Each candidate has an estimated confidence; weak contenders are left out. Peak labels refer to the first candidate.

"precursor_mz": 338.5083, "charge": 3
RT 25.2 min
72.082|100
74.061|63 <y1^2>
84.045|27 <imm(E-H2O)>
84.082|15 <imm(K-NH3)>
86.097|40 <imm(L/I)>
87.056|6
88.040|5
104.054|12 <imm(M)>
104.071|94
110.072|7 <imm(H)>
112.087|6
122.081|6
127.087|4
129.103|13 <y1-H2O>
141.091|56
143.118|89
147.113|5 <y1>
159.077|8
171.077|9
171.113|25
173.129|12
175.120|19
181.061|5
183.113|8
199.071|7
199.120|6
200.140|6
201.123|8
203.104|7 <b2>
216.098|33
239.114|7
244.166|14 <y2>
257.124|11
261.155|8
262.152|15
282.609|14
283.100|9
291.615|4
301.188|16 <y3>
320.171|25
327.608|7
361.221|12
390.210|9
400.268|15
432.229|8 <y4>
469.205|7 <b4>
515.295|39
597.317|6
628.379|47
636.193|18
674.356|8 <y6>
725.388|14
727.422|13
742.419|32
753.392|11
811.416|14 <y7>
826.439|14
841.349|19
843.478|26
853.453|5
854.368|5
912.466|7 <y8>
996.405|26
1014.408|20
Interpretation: TTHEIMGPK (0.99)
PTMs: none; Chemical formula: C43H72N12O14S; Explained intensity: 22%; Backbone bonds with an ion: 8 of 8; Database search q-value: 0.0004; Protein match: Phosphatidylinositol-binding clathrin assembly protein (PICALM, Q13492); Observed mass: 1012.503 Da; Order taken from the database: none
Looks chimeric with: AVTNIDRPK (3+, m/z 338.53): 171.11 is b2, 400.27 is y3, 515.30 is y4, 628.38 is y5, 742.42 is y6

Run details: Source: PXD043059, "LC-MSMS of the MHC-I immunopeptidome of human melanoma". Sample from Homo sapiens. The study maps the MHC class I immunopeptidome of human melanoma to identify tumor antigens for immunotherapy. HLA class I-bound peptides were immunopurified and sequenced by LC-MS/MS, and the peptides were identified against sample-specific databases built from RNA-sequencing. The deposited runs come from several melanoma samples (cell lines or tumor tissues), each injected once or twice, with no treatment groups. Conditions of this sample: extract: MHC class I immunoprecipitated peptides. Enzyme field: none; sample not digested. Spectra were acquired on orbitrap.